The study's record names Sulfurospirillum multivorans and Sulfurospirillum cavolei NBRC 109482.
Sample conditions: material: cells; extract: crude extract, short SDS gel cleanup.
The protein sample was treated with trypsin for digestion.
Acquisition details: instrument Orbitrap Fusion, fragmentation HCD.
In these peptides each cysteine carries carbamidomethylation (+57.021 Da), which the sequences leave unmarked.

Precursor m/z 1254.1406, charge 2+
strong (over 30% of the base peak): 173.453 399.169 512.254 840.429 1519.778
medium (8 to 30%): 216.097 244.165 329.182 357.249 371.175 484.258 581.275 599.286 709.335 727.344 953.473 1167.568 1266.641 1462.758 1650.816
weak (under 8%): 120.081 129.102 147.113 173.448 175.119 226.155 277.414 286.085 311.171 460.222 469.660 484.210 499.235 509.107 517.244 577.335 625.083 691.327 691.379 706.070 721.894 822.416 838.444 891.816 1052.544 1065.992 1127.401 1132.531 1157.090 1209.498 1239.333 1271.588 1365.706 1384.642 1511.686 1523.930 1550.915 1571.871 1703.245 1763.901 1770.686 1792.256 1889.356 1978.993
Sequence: MNGLISQIMGPVVDVDFNGYLPK, 95%
Modifications: none | Molecular formula: C113H179N27O33S2 | Error: +2.6 ppm | Cleavages seen: 16 of 22 | Protein match: ATP synthase subunit beta (atpD, A0AA86AK08) | Residues: 1-23 | Observed mass: 2506.267 Da | Stretches of unproven order: M1-I5, S6-Q7, G19-Y20
Assignments:
120.08: imm(F)
129.10: y1-H2O
147.11: y1
216.10: int(SQ)
226.16: y2-H2O
244.17: y2
286.09: b3-NH3
311.17: int(ISQ-H2O)
329.18: int(ISQ)
357.25: y3
399.17: b4-NH3
460.22: int(SQIM)
512.25: b5-NH3
577.34: y5
599.29: b6-NH3
691.38: y6
727.34: b7-NH3
838.44: y7
840.43: b8-NH3
953.47: y8
1052.54: y9
1167.57: y10
1266.64: y11
1365.71: y12
1462.76: y13
1519.78: y14
1650.82: y15
1763.90: y16
1978.99: y18